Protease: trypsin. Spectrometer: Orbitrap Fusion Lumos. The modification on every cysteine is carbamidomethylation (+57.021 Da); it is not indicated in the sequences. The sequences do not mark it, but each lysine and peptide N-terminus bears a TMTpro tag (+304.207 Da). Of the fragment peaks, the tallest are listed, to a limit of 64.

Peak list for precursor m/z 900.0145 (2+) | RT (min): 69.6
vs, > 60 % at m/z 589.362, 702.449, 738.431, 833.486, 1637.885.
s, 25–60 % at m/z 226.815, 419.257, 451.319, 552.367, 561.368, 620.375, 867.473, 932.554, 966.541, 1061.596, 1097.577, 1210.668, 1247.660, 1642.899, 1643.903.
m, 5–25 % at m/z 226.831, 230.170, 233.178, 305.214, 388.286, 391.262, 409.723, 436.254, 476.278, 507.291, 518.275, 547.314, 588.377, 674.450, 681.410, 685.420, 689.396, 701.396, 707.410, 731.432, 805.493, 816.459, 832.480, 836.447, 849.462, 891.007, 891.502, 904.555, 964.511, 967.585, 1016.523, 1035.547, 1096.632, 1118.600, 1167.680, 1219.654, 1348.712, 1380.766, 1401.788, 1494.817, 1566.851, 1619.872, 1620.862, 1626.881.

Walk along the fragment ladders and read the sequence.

Precursor at m/z 900.0145 and 2+, hence neutral mass 1798.014 Da.

y ladder, read from the C-terminal end, beginning with water plus a proton (19.018):
y1 451.319: +432.301 = K(+304.21)
y2 552.367: +101.048 = T
y3 681.410: +129.043 = E
y4 738.431: +57.021 = G
y5 867.473: +129.042 = E
y6 966.541: +99.068 = V
y7 1097.577: +131.036 = M
y8 1210.668: +113.091 = L/I
y10 1380.766: +170.098 = a gap consistent with A + V, or G + L/I
Subtracting the last y ion from MH+: 418.26 = N with the terminal +304.21

b series, reading in from the N-terminus, initial value a proton (1.007):
b1 419.257: +418.250 = N with the terminal +304.21
b2 476.278: +57.021 = G
b3 589.362: +113.084 = L/I
b4 702.449: +113.087 = L/I
b5 833.486: +131.037 = M
b6 932.554: +99.068 = V
b7 1061.596: +129.042 = E
b? 1247.660: +186.064 = a gap consistent with W, or A + D, or E + G
b? 1348.712: +101.052 = T
What is left from the last b ion to MH+ less water: 432.30 = K(+304.21)

For the matched peptide, NGLLMVEGETK, the calculated mass is 1798.016 Da. The steps do not tell L from I, so the letters chosen there are not shown by the ladders.

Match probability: 99%
Annotated peaks: b4 at 702.449, b5 at 833.486, b3 at 589.362, y4 at 738.431, y5 at 867.473, y1 at 451.319, b6 at 932.554, y2 at 552.367, y6 at 966.541, y7 at 1097.577, b7 at 1061.596, b1 at 419.257, a3 at 561.368, b9 at 1247.660, y8 at 1210.668, b2 at 476.278, p-NH3^2+ at 891.502, intact tag at 305.214, y10 at 1380.766, p-H2O^2+ at 891.007, b10 at 1348.712, y3 at 681.410, a4 at 674.450, a6 at 904.555, y5-H2O at 849.462, a5 at 805.493, a1 at 391.262, b5-NH3 at 816.459, b4-NH3 at 685.420